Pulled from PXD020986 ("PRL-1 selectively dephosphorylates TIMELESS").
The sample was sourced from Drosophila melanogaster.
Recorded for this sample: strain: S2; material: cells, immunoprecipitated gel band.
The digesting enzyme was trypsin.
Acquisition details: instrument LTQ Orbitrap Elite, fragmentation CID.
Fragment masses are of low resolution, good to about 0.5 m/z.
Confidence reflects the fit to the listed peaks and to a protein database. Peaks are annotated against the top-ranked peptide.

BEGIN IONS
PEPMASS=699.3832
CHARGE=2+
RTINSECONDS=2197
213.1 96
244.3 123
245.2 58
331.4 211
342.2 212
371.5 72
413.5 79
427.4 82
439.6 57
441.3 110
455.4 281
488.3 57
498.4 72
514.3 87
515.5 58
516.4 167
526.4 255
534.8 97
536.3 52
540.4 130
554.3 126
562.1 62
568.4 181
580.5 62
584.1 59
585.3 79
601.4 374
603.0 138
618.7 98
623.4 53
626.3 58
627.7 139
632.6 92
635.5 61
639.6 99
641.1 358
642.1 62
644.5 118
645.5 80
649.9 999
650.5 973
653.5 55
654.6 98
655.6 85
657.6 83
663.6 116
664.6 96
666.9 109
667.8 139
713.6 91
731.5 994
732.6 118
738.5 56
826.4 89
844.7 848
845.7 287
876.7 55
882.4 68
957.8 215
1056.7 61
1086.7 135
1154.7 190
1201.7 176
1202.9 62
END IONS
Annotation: 244.3 = y2 +PK, 331.4 = y3 +S, 516.4 = y4 +K[Carbamidomethyl], 644.5 = y5 +Q, 731.5 = y6 +S, 844.7 = y7 +L, 957.8 = y8 +I, 1086.7 = y9 +E, 1201.7 = y10 +D, 601.4 = y10++, 649.9 = y11++ +P, 441.3 = b4, 554.3 = b5 +I, 882.4 = b8 +LSQ, 1154.7 = b10 +K[Carbamidomethyl]S, 498.4 = y4-H2O, 641.1 = y11-H2O++, 536.3 = b5-H2O, 413.5 = a4, 526.4 = a5, 732.6 = y6 iso1, 845.7 = y7 iso1, 1202.9 = y10 iso1
Suggested sequence: VPDEILSQK[Carbamidomethyl]SPK, probability 0.90
Chemical formula: C61H104N16O21
Calculated mass: 1396.7562 Da
Share of listed intensity explained: 57%
Bond coverage: 10 of 11
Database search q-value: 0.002
Taxon: Drosophila melanogaster